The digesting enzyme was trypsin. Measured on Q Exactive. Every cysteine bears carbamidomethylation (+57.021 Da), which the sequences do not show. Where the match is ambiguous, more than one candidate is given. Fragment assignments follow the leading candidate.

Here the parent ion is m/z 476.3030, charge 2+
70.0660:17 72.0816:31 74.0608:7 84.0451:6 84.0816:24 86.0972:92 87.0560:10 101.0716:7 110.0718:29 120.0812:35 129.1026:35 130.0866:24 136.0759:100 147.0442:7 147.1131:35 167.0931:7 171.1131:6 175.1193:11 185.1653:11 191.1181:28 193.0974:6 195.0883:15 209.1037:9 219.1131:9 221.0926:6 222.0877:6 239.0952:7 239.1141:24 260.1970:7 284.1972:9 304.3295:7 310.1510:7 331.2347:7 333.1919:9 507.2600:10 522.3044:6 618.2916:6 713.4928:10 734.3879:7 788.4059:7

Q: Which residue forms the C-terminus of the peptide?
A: It is lysine (K).

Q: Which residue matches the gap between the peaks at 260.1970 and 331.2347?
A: The interval measures 71.0377 and matches alanine (A), residue mass 71.0371.

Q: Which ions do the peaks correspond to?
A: {"147.1131": "y1 +K", "260.1970": "y2 +L", "331.2347": "y3 +A", "713.4928": "y7", "239.1141": "b2 +TH", "310.1510": "b3 +A", "522.3044": "b5 +VI", "129.1026": "y1-H2O", "130.0866": "y1-NH3", "74.0608": "a1", "171.1131": "internal AV", "209.1037": "internal HA", "284.1972": "internal AVI", "72.0816": "immonium V", "84.0816": "immonium K-NH3", "86.0972": "immonium L/I", "110.0718": "immonium H"}

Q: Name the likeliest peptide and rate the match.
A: THAVIVALK
Estimated confidence: 99%
Lower-ranked matches: none

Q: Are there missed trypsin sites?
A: No.

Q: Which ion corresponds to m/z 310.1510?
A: Assignment for m/z 310.1510: b3, i.e. the first 3 residues (THA), charge 1+.

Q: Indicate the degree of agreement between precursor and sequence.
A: The m/z calculates to 476.3029, so the error is +0.2 ppm.